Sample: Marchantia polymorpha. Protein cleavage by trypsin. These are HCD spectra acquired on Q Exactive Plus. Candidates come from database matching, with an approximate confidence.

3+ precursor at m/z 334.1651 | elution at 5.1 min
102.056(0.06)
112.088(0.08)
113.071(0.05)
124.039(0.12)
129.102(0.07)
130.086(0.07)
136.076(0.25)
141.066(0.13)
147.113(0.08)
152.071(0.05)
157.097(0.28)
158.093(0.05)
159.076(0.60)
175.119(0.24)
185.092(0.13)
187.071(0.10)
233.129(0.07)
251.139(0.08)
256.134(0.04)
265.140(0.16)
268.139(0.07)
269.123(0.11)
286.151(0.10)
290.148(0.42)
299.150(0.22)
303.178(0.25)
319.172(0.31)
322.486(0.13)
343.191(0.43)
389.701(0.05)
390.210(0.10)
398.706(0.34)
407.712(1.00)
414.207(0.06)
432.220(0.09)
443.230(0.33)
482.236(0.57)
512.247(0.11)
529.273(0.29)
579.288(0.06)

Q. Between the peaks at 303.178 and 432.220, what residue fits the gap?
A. gap=129.042; residue=glutamate (E); residue mass=129.043

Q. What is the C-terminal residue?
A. Arginine, written R.

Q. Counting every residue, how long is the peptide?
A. It contains 8 residues.

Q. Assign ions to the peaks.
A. y1 (175.119), y2 (303.178), y3 (432.220), y4 (529.273), y4²⁺ (265.140), y5²⁺ (343.191), y6²⁺ (407.712), y7²⁺ (443.230), b2 (187.071), y1-NH3 (158.093), y2-NH3 (286.151), y3-H2O (414.207), y4-NH3 (512.247), y4-H2O²⁺ (256.134), y6-H2O²⁺ (398.706), a2 (159.076), imm(E) (102.056), imm(R-NH3) (112.088)

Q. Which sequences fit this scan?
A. {"DAERPEQR": "99%"}

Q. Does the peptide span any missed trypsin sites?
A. Missed cleavages: none.

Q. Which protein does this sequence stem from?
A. MalT-like TPR region domain-containing protein (AXG93_3102s1360, A0A176W8H1), residues 13 to 20.

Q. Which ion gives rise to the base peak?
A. What appears at m/z 407.712 is y6²⁺, namely the last 6 residues (ERPEQR), charge 2+.

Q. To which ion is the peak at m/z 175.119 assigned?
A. It is y1 at m/z 175.119: the last residue (R), charge 1+.